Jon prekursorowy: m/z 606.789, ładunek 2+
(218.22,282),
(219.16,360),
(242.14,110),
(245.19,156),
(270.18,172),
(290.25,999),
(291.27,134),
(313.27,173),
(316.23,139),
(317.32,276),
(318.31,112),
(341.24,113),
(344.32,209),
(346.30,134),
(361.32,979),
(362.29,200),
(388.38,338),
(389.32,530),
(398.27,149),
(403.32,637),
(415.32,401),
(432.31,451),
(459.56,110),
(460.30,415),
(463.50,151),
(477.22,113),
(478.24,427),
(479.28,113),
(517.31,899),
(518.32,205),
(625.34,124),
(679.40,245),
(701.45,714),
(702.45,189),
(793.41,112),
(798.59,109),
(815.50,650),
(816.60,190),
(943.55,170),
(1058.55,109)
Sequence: GPDQNLANGGNR
Assignment confidence: 99%
Modifications: none
Chemical formula: C47H77N19O19
Share of listed intensity explained: 40%
Bond coverage: 8 of 11
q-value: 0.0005
Species: Bdellovibrio bacteriovorus
Order taken from the database: G1-P2, G10-R12
Annotated peaks:
346.30 → y3+
403.32 → y4+
517.31 → y5+
701.45 → y7+
815.50 → y8+
943.55 → y9+
1058.55 → y10+
270.18 → b3+
398.27 → b4+
625.34 → b6+
679.40 → b7-NH3+
793.41 → b8-NH3+
242.14 → a3+
518.32 → y5+ isotope
702.45 → y7+ isotope
816.60 → y8+ isotope

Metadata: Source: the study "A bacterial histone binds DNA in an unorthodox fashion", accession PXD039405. Digestion was done with trypsin. Fragmented by CID. Fragment masses are of low resolution, good to about 0.5 m/z.